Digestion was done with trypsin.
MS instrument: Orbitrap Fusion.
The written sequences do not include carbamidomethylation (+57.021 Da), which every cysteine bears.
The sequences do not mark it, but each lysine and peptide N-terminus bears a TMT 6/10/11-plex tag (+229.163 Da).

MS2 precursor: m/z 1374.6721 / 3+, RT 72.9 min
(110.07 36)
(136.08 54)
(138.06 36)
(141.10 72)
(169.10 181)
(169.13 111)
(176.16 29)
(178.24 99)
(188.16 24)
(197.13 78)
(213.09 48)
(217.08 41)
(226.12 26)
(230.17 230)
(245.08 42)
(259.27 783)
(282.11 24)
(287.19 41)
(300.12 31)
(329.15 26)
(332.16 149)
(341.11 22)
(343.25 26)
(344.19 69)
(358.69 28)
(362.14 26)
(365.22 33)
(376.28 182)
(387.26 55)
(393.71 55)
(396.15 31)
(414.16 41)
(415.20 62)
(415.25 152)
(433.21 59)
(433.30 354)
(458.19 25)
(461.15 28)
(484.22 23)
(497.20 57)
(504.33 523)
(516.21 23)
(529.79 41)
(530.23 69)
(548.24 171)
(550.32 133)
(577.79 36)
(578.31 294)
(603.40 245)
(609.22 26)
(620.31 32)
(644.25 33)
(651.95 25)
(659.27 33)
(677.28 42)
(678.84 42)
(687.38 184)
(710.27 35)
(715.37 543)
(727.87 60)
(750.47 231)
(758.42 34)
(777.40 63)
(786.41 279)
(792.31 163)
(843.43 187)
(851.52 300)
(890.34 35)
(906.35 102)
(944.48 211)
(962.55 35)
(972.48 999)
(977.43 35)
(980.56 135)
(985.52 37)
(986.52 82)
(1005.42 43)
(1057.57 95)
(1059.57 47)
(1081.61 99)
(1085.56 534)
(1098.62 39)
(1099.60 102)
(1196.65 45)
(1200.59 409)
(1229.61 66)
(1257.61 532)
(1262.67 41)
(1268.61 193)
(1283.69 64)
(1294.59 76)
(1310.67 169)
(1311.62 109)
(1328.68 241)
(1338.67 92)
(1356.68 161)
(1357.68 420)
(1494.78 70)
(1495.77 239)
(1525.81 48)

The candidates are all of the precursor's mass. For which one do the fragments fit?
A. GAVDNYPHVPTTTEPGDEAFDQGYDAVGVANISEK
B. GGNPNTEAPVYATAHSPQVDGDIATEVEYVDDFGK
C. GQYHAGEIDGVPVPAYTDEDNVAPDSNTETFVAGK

Answer: C, GQYHAGEIDGVPVPAYTDEDNVAPDSNTETFVAGK.

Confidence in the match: firm
Peak assignments:
972.48: b7
715.37: b4
1085.56: b8
1257.61: b10
504.33: y3
1200.59: b9
433.30: y2
851.52: y6
578.31: b3
786.41: b5
603.40: y4
1328.68: a11
750.47: y5
230.17: whole tag
944.48: a7
843.43: b6
687.38: a4
376.28: y1
169.10: int. PA
548.24: int. PAYTD
1356.68: b11
415.25: b2
332.16: int. PAY
980.56: y7
550.32: a3
169.13: int. VP-CO
1081.61: y8
1057.57: a8
1338.67: b11-H2O
197.13: int. VP
141.10: int. PA-CO
1229.61: a10
433.21: int. PAYT
393.71: b5 2+
387.26: a2
136.08: imm(Y)
213.09: int. PD
245.08: int. DE
678.84: b11 2+
677.28: int. PAYTDE
217.08: int. TD
287.19: b1
414.16: int. PDSN
110.07: imm(H)
962.55: y7-H2O
758.42: a5
365.22: int. PVPA
644.25: int. PDSNTE
620.31: b10-H2O 2+
300.12: int. PDS
461.15: int. TDED
329.15: int. DNV
458.19: int. EDNV
282.11: int. PDS-H2O